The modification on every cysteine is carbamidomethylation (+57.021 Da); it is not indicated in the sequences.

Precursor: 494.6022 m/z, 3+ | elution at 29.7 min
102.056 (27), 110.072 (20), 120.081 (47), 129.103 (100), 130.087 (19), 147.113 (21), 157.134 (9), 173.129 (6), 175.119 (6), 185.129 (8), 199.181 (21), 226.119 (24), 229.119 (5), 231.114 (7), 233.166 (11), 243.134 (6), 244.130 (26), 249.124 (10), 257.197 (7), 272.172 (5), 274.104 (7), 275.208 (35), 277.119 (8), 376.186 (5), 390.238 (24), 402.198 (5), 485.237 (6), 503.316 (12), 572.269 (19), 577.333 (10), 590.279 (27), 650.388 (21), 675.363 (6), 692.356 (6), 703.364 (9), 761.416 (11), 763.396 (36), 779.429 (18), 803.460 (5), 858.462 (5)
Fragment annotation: 102.056: Imm-E, 120.081: Imm-F, 129.103: y1-H2O+, 130.087: y1-NH3+, 147.113: y1+, 229.119: internal ID, 243.134: internal IE, 244.130: internal DK, 249.124: internal EF-CO, 257.197: y2-H2O+, 274.104: internal TGD, 275.208: y2+, 277.119: internal EF, 376.186: internal FID, 390.238: y3+, 402.198: b4+, 485.237: b5-H2O+, 503.316: y4+, 572.269: b6-H2O+, 590.279: b6+, 650.388: y5+, 703.364: b7+, 761.416: y6-H2O+, 779.429: y6+
Top hit: KTGDTSIEFIDKK
Probability: 99%
Mods: none
Theoretical neutral mass: 1480.7773 Da

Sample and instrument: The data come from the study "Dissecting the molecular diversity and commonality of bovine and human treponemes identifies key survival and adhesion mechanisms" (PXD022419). The sample: material: cell pellet. Digestion: trypsin. Spectra were acquired on Q Exactive.